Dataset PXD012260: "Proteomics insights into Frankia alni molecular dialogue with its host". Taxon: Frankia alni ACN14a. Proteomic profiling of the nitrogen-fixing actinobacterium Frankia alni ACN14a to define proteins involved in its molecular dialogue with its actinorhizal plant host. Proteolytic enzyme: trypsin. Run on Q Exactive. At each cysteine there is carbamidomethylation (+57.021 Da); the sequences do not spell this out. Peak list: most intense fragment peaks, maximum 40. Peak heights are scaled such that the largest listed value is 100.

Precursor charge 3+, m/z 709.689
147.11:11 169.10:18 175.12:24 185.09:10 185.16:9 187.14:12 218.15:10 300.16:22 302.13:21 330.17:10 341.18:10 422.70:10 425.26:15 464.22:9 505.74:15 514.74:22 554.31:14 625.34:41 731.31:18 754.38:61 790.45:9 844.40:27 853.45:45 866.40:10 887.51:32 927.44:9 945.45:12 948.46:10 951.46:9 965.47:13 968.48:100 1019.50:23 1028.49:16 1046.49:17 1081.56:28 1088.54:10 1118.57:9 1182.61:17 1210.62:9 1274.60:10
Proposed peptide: GM[Oxidation]RPDGTLTTIDVEAEHLR (confidence 0.99)
Chemical formula: C88H147N27O32S
Monoisotopic mass: 2126.0426 Da
Explained intensity: 69%
Bonds covered: 11 of 18
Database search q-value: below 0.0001
Species: Frankia alni
Measured neutral mass: 2126.045 Da
Peak assignments: 175.12 is y1 | 425.26 is y3 | 554.31 is y4 | 625.34 is y5 | 754.38 is y6 | 853.45 is y7 | 968.48 is y8 | 1081.56 is y9 | 1182.61 is y10 | 731.31 is b7 | 844.40 is b8 | 422.70 is b8^2+ | 945.45 is b9 | 1046.49 is b10 | 1274.60 is b12 | 951.46 is y8-17 | 927.44 is b9-18 | 464.22 is b9-18^2+ | 1028.49 is b10-18 | 514.74 is b10-18^2+ | 300.16 is internal-VEA | 330.17 is internal-TID